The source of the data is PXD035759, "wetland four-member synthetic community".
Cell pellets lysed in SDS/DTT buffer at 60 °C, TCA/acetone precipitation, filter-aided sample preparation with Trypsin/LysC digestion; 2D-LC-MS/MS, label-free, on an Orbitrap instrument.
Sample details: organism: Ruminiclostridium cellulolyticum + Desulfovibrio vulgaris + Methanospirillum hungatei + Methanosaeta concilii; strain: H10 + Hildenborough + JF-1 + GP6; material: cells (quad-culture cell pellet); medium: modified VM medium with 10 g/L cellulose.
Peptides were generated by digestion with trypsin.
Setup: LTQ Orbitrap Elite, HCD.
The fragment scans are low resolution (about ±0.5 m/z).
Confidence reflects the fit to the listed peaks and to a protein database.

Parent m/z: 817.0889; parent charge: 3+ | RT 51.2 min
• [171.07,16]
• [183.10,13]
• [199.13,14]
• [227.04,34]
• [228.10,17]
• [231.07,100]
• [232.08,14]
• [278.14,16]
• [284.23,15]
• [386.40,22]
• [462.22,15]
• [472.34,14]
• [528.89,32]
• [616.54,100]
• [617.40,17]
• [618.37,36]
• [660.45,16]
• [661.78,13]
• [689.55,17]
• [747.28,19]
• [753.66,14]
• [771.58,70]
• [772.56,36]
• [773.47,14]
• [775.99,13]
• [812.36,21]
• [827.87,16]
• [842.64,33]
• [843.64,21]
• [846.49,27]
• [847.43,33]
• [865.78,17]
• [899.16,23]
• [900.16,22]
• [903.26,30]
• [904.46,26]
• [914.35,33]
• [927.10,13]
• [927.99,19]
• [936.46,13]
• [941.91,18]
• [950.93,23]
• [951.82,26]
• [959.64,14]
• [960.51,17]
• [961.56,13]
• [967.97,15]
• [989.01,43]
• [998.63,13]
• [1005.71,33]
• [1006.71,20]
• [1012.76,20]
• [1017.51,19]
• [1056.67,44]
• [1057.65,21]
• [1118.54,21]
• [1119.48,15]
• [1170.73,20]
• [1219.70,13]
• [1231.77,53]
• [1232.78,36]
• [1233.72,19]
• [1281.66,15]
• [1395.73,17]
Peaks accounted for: 616.54 (y11 2+), 771.58 (y7), 1231.77 (y11), 1232.78 (y11 M+1), 772.56 (y7 M+1), 1005.71 (y9), 842.64 (y8), 843.64 (y8 M+1), 1006.71 (y9 M+1), 1017.51 (b10), 278.14 (y2), 171.07 (b2), 284.23 (b3), 462.22 (y4), 472.34 (a5)
Best candidate: VALESTSTDINSPEYAPIVALMK 0.90
PTMs: none
Protein: Elongation factor Tu (tuf, B8I5N8)
Neutral mass: 2448.245 Da
Termini: one end was not made by the enzyme